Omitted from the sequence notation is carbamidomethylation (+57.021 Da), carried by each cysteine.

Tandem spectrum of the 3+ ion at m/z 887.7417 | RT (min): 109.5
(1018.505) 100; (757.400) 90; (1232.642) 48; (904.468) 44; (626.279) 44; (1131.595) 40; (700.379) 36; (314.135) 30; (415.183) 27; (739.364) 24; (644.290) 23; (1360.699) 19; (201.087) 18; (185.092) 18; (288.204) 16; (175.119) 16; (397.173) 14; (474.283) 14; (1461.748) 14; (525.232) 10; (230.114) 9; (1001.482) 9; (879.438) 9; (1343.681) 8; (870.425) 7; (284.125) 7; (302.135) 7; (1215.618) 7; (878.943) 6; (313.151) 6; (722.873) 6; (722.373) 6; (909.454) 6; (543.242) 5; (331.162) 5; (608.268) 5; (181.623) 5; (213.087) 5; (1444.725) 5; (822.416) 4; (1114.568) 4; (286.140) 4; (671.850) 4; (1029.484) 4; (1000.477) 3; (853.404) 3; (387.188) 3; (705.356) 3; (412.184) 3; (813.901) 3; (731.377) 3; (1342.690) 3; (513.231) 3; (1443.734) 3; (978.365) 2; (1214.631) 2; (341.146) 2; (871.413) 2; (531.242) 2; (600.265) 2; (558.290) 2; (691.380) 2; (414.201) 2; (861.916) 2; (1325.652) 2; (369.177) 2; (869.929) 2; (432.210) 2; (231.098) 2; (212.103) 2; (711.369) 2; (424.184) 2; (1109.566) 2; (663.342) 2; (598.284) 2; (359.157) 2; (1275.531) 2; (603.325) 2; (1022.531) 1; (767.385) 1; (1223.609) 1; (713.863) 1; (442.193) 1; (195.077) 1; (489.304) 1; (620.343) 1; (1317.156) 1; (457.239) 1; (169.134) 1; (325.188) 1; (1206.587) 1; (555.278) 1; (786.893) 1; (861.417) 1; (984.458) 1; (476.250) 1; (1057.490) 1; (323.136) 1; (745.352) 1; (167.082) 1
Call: AVDMTCNGEPSLYNSLSMAMQTLK
Certainty: fairly confident, 90%
Runners-up: nothing close
Error: +2.9 ppm
Share of listed intensity explained: 3%
Bonds covered: 11 of 23
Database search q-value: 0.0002
Measured neutral mass: 2660.203 Da
Fragment ions: 489.304 [y4], 620.343 [y5], 691.380 [y6], 822.416 [y7], 909.454 [y8], 1022.531 [y9], 1109.566 [y10], 1223.609 [y11], 286.140 [b3], 978.365 [b9], 1275.531 [b12], 1206.587 [y11-17]

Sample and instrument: The biological material was derived from Cricetulus griseus. Sample conditions: strain: CHO-K1GS (non-antibody producing); material: cell pellet; medium: CD FortiCHO with 4 mM L-glutamine; treatment: cycloheximide before harvest; dose: 100 µg/ml for 5 min; time: 96 h (exponential phase). Proteins were subjected to digestion with trypsin. Instrument used: Orbitrap Eclipse. Fragmentation used: HCD.